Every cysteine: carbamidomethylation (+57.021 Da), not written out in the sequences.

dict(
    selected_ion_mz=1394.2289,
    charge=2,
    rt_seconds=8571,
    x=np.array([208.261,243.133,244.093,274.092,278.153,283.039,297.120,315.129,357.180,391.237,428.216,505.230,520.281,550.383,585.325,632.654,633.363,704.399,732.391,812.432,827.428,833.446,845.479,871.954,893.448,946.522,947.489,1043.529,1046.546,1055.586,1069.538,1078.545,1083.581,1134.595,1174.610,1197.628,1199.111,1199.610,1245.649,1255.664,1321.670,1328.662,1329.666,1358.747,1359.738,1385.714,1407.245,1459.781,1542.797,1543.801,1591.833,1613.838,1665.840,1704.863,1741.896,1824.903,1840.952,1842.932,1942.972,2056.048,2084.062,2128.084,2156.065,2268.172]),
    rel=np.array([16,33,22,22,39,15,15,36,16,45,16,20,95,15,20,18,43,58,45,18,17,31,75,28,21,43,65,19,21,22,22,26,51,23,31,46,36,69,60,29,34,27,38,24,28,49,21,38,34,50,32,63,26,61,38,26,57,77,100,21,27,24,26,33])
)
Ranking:
  VKLDEFITHNMTLAQVNEAIELMK - 99%
PTMs: none
Intensity explained: 79%
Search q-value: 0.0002
From protein: Alcohol dehydrogenase 1 (LOC115566466, A0A671WN04)
Species: Sparus aurata
Measured neutral mass: 2786.443 Da
Order taken from the database: V1-E5, M23-K24
Labelled peaks:
| m/z | ion |
|---|---|
| 243.13 | int IE |
| 244.09 | int NE |
| 278.15 | y2 |
| 297.12 | int NEA-H2O |
| 315.13 | int NEA |
| 391.24 | y3 |
| 428.22 | int NEAI |
| 505.23 | int LDEF |
| 520.28 | y4 |
| 585.33 | b5 |
| 633.36 | y5 |
| 704.40 | y6 |
| 732.39 | b6 |
| 833.45 | y7 |
| 845.48 | b7 |
| 946.52 | b8 |
| 947.49 | y8 |
| 1046.55 | y9 |
| 1055.59 | a9 |
| 1069.54 | b19-NH3²⁺ |
| 1083.58 | b9 |
| 1134.60 | b20²⁺ |
| 1174.61 | y10 |
| 1197.63 | b10 |
| 1199.11 | b21²⁺ |
| 1199.61 | b21²⁺ iso1 |
| 1245.65 | y11 |
| 1255.66 | b22²⁺ |
| 1328.66 | b11 |
| 1329.67 | b11 iso1 |
| 1358.75 | y12 |
| 1359.74 | y12 iso1 |
| 1385.71 | precursor-NH3²⁺ |
| 1459.78 | y13 |
| 1542.80 | b13 |
| 1543.80 | b13 iso1 |
| 1613.84 | b14 |
| 1704.86 | y15 |
| 1741.90 | b15 |
| 1824.90 | y16-NH3 |
| 1840.95 | b16 |
| 1942.97 | y17 |
| 2056.05 | y18 |
| 2084.06 | b18 |
| 2268.17 | b20 |

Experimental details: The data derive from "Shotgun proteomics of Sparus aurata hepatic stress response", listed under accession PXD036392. Sample origin: Sparus aurata. Liver proteins extracted in urea/thiourea/CHAPS, cleaned up, SP3 digestion with Trypsin/LysC; 500 ng peptides on nanoLC (50 cm C18 EASY-Spray) coupled to Q Exactive, positive-mode DDA top-10 HCD, label-free. Proteolytic enzyme: trypsin. The data come from Q Exactive.